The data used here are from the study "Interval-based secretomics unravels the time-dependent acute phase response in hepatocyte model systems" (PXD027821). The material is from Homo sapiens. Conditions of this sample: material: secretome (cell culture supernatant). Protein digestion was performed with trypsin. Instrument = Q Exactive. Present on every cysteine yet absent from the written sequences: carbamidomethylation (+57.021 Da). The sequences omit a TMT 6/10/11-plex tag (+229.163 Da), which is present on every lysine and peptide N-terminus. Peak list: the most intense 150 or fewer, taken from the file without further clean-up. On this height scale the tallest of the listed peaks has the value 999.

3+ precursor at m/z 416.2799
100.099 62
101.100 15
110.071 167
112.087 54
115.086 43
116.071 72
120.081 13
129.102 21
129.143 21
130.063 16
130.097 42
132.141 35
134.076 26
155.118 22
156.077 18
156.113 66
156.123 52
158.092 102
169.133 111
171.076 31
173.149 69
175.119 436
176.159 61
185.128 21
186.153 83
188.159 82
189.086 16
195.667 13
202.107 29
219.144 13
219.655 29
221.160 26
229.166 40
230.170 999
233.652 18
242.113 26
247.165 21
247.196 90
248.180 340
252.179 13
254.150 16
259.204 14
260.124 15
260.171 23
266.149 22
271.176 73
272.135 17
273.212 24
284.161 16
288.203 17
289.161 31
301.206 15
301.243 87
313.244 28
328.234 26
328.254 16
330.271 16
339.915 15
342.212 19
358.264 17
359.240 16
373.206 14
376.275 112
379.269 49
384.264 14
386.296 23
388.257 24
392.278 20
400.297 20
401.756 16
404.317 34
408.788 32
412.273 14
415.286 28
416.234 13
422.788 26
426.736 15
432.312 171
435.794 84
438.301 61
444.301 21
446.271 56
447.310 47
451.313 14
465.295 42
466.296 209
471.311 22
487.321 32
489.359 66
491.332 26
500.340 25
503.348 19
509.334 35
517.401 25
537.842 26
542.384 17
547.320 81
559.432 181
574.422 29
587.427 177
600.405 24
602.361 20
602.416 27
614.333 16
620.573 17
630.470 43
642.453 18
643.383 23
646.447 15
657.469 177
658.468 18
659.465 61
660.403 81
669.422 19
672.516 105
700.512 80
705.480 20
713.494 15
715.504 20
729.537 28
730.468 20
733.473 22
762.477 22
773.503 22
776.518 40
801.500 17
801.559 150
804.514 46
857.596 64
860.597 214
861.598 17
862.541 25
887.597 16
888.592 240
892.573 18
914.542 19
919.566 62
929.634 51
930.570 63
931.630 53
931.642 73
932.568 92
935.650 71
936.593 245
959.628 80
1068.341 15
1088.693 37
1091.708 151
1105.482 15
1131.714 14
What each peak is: y1 175.119; y2 288.203; y3 359.240; y4 446.271; y5 547.320; y6 660.403; b1 587.427; b2 700.512; b3 801.559; b4 888.592; b5 959.628; y1-NH3 158.092; y2-NH3 271.176; y3-NH3 342.212; y6-NH3 643.383; b3-H2O^2+ 392.278; b4-H2O^2+ 435.794; b5-H2O^2+ 471.311; a1 559.432; a2 672.516; a4 860.597; a5 931.630; int(TSA-H2O) 242.113; int(TSA) 260.124; int(ITSA) 373.206; immonium R-NH3 112.087; intact tag 230.170; tag reporter 129.143; a4 13C 861.598
Possible identities:
  KITSALR (98%)
Chemical formula: C50[13C]8H105N13[15N]2O14
Calculated monoisotopic mass: 1245.8175 Da
Mass error: +0.3 ppm
Bonds covered: 6 of 6
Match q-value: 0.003
Residues the ladder does not order: none